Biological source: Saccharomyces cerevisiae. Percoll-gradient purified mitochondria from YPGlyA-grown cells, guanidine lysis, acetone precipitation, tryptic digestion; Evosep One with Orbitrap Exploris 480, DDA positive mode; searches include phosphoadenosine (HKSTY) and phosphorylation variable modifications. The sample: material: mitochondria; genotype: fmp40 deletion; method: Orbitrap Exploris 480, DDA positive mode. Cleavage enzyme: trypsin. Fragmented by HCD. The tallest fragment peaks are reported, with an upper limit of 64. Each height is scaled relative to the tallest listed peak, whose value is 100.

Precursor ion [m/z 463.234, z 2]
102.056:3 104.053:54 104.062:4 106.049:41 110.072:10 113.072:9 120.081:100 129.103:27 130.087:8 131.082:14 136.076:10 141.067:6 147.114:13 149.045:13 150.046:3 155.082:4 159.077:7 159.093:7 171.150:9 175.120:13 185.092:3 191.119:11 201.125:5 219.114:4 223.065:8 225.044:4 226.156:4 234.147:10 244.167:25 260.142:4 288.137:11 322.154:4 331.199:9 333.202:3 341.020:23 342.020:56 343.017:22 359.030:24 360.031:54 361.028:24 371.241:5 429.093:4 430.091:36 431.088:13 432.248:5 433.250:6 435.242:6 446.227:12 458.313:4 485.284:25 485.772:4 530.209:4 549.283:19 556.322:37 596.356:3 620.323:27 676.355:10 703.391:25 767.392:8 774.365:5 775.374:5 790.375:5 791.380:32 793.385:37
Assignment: GTFANIM[+15.9949]R
Assignment confidence: 0.99
Molecular formula: C39H64N12O12S | Intensity explained: 36% | Backbone bonds with an ion: 6 of 7 | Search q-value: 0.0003 | Taxon: Saccharomyces cerevisiae | Precursor neutral mass: 924.453 Da
What each peak is: 104.053 Imm-M; 120.081 Imm-F; 131.082 a2; 141.067 b2-18; 159.077 b2; 175.120 y1; 288.137 b3-18; 322.154 y2; 371.241 y3-64; 435.242 y3; 485.284 y4-64; 549.283 y4; 556.322 y5-64; 620.323 y5; 703.391 y6-64; 767.392 y6